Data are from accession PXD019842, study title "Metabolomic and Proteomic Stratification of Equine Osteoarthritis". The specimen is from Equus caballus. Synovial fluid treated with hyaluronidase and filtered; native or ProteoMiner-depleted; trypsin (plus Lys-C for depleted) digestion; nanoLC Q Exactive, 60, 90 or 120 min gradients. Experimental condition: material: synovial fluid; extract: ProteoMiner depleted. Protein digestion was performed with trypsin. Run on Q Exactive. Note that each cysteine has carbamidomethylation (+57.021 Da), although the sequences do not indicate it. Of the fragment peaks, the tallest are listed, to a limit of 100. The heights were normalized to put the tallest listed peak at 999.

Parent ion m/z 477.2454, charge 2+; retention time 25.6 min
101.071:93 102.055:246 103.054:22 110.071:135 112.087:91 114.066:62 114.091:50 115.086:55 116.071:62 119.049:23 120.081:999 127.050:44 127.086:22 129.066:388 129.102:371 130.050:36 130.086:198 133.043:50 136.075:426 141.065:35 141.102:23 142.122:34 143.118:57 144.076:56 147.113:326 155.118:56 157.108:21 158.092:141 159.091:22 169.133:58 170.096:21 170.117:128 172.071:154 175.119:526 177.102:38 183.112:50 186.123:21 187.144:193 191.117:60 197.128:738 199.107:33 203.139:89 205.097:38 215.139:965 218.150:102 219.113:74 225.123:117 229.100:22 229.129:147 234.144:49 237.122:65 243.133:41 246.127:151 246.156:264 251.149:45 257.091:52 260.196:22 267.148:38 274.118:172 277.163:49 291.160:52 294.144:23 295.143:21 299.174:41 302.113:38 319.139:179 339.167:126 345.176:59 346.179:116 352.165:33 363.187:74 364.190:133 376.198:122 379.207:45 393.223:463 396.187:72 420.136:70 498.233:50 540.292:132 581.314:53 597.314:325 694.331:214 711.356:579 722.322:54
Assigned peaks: 175.119 y1+ +R, 246.156 y2+ +A, 393.223 y3+ +F, 540.292 y4+ +F, 597.314 y5+ +G, 711.356 y6+ +N, 243.133 b2+ +EI, 157.108 y1-H2O+, 158.092 y1-NH3+, 229.129 y2-NH3+, 376.198 y3-NH3+, 694.331 y6-NH3+, 225.123 b2-H2O+, 339.167 b3-H2O+, 396.187 b4-H2O+, 102.055 a1+, 215.139 a2+, 144.076 internal NG-CO, 172.071 internal NG, 177.102 internal GF-CO, 191.117 internal FA-CO, 205.097 internal GF, 219.113 internal FA, 267.148 internal FF-CO, 295.143 internal FF, 319.139 internal NGF, 352.165 internal GFF, 112.087 imm(R-NH3), 120.081 imm(F)
Candidate: EINGFFAR
Match confidence: secure, 99%
Alternative assignments: none
Elemental formula: C44H64N12O12
Cleavages seen: 6 of 7
From protein: Sulfhydryl oxidase (QSOX1, A0A9L0S1K0)
Location: 183-190
Neutral mass: 952.476 Da
Stretches of unproven order: E1-I2